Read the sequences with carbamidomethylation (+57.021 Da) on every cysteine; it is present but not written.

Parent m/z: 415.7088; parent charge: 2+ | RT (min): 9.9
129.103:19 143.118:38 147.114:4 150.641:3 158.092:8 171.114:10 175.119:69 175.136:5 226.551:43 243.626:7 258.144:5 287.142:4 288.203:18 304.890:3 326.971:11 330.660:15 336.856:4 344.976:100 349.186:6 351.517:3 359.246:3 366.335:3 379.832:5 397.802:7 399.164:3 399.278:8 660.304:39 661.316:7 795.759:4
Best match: AVSSHSSR (prob. 95%)
Modified residues: none
Calculated mass: 829.4042 Da
Precursor mass error: -1.4 ppm
Cleavages seen: 5 of 7
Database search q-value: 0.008
Measured neutral mass: 829.403 Da
Residues the ladder does not order: A1-V2
Fragment assignments:
143.118: a2
158.092: y1-NH3
171.114: b2
175.119: y1
243.626: y4²⁺
258.144: b3
287.142: y5²⁺
330.660: y6²⁺
349.186: y3
399.164: internal SSHS
660.304: y6

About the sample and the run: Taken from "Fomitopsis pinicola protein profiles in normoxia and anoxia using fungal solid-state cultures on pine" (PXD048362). Organism: Fomitopsis pinicola. Digestion enzyme: trypsin. Instrument | Orbitrap Exploris 480.